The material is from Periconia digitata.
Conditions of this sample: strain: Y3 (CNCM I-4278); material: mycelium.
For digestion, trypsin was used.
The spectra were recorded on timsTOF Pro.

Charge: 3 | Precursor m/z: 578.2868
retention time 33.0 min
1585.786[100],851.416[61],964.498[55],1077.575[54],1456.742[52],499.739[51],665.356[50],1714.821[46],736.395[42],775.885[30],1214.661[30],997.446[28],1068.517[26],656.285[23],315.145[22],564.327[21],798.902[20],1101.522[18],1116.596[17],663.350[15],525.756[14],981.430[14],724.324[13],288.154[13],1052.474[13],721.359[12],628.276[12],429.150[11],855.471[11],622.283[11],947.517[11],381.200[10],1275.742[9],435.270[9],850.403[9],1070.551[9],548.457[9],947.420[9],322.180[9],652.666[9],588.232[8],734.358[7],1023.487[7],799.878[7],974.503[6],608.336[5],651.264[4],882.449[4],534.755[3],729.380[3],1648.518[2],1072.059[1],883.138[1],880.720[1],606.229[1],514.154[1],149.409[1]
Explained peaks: {"y2": 322.180, "y3": 435.270, "y5": 665.356, "y6": 736.395, "y7": 851.416, "y8": 964.498, "y9": 1077.575, "y10": 1214.661, "y12": 1456.742, "y13": 1585.786, "b5": 656.285, "b7": 882.449, "b9": 1068.517, "b9++": 534.755, "y11-NH3++": 663.350, "b9-H2O++": 525.756, "a5": 628.276}
Suggested sequence: FENQHLLDATEIFR
Match confidence: high
PTMs: none | Elemental formula: C78H117N21O24 | Mass error: -11.2 ppm | Protein: Cornichon (PDIGIT_LOCUS9146, A0A9W4UJJ7) | Measured neutral mass: 1731.839 Da